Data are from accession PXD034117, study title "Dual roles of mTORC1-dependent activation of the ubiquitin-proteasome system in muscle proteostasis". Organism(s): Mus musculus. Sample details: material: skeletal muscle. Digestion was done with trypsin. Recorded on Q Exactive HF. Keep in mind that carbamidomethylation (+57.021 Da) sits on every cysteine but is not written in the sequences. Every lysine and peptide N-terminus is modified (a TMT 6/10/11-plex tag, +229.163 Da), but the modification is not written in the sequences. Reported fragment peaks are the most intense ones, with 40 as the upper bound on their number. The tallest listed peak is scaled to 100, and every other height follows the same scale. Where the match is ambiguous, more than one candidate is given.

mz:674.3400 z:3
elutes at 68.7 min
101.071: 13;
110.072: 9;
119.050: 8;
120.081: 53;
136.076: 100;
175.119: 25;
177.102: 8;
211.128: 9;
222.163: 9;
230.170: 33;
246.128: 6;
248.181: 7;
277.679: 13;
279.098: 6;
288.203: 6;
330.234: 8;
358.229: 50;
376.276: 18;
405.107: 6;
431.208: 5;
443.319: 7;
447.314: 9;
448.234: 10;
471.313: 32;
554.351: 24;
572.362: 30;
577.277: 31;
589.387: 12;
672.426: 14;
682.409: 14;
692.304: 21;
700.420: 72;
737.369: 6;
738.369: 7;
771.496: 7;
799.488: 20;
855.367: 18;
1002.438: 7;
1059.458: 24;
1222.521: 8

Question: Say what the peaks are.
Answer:
m/z 101.071: Q immonium
m/z 120.081: F immonium
m/z 136.076: Y immonium
m/z 175.119: y1
m/z 230.170: tag ion
m/z 279.098: internal YD
m/z 288.203: y2
m/z 330.234: a1
m/z 358.229: b1
m/z 405.107: internal DEC
m/z 431.208: y3-NH3
m/z 443.319: a2
m/z 448.234: y3
m/z 471.313: b2
m/z 554.351: b3-H2O
m/z 572.362: b3
m/z 577.277: y4
m/z 672.426: a4
m/z 682.409: b4-H2O
m/z 692.304: y5
m/z 700.420: b4
m/z 771.496: a5
m/z 799.488: b5
m/z 855.367: y6
m/z 1002.438: y7
m/z 1059.458: y8
m/z 1222.521: y9

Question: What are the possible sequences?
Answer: QITQVYGFYDECLR (firm, 99%)

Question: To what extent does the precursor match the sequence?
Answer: m/z calculated: 674.3382. Resulting error: +2.7 ppm.